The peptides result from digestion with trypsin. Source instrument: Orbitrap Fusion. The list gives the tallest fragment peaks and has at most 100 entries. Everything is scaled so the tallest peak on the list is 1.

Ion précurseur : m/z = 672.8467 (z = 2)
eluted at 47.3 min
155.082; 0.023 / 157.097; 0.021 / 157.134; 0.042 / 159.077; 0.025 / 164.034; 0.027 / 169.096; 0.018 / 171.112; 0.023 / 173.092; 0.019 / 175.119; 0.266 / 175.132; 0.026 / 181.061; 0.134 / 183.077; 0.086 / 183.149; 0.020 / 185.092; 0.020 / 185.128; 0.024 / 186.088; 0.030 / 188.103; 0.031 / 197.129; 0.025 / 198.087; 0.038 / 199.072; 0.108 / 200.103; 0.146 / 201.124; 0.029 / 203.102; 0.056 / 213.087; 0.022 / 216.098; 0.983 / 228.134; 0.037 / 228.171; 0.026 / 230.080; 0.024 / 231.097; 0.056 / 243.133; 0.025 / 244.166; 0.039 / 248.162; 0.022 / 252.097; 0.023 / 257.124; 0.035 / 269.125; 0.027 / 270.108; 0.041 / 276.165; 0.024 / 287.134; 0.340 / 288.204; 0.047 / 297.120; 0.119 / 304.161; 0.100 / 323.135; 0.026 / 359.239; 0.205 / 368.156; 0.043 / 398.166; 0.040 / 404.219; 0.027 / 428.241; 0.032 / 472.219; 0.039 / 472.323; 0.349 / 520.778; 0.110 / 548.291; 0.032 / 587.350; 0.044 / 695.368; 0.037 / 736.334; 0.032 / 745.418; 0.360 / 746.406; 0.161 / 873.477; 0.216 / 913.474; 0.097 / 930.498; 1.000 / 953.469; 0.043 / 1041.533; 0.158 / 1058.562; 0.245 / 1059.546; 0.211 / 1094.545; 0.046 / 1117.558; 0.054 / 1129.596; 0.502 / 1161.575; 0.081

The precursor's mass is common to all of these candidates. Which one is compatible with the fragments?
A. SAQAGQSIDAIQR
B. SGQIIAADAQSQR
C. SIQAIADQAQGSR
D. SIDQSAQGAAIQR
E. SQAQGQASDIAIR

E = SQAQGQASDIAIR.

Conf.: very high
Peak assignments:
930.498 y_9
216.098 b_2
1129.596 y_11
745.418 y_7
472.323 y_4
287.134 b_3
175.119 y_1
1058.562 y_10
873.477 y_8
359.239 y_3
1041.533 y_10-NH3
200.103 internal QA
520.778 y_10-H2O++
199.072 b_2-NH3
913.474 y_9-NH3
288.204 y_2
587.350 y_5
157.134 internal IA-CO
270.108 b_3-NH3
398.166 b_4-NH3
472.219 b_5
198.087 b_2-H2O
257.124 internal AQG
428.241 y_8-H2O++
188.103 a_2
186.088 internal QG
269.125 b_3-H2O
159.077 internal AS
185.128 internal IA